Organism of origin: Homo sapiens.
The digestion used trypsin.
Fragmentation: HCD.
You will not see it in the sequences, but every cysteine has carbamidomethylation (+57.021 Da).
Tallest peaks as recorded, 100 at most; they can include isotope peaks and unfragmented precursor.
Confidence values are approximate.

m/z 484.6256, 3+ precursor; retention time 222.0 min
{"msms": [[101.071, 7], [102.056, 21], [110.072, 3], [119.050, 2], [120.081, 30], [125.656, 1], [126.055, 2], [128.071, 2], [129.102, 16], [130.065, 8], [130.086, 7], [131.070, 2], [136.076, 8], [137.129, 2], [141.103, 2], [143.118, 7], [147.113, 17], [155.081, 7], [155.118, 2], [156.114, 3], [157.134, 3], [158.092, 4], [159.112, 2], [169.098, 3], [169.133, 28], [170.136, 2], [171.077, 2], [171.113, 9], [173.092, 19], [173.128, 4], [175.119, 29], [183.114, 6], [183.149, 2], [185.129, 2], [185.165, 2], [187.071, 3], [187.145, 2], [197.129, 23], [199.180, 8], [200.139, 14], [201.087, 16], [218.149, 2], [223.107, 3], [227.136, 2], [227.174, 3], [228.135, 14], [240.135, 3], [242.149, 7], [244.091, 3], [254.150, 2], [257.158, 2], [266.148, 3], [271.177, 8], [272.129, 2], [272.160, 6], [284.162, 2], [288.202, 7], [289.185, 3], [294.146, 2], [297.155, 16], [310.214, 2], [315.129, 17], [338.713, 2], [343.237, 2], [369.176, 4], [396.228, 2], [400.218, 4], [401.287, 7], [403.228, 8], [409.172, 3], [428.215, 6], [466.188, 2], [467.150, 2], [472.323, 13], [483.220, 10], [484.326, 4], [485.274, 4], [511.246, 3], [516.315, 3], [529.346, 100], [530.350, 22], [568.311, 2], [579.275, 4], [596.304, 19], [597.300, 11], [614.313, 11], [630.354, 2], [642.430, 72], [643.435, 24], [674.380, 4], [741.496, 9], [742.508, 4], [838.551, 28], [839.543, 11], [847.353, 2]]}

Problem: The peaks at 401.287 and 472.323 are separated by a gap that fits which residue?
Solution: Difference 71.036, in line with alanine (A) (residue mass 71.037).

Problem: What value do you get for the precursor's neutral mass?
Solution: The m/z less the proton mass (1.00728), all multiplied by 3, is 1450.855 Da.

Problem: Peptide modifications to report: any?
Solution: No, nothing to report.

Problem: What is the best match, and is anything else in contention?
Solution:
* AENLSVPVIGALLR (confidence 0.99)

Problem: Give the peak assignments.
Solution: 175.119 -> y1 | 288.202 -> y2 | 401.287 -> y3 | 472.323 -> y4 | 529.346 -> y5 | 642.430 -> y6 | 741.496 -> y7 | 838.551 -> y8 | 201.087 -> b2 | 315.129 -> b3 | 428.215 -> b4 | 614.313 -> b6 | 158.092 -> y1-NH3 | 271.177 -> y2-NH3 | 596.304 -> b6-H2O | 173.092 -> a2 | 400.218 -> a4 | 143.118 -> int(IG-CO) | 157.134 -> int(AL-CO) | 169.133 -> int(VP-CO) | 171.113 -> int(IG) | 185.129 -> int(AL) | 197.129 -> int(VP) | 199.180 -> int(LL-CO) | 200.139 -> int(NL-CO) | 227.174 -> int(LL) | 228.135 -> int(NL) | 242.149 -> int(IGA) | 244.091 -> int(EN) | 266.148 -> int(SVP-H2O) | 284.162 -> int(SVP) | 310.214 -> int(PVI) | 102.056 -> Imm-E | 170.136 -> int(VP-CO) iso1 | 530.350 -> y5 iso1 | 643.435 -> y6 iso1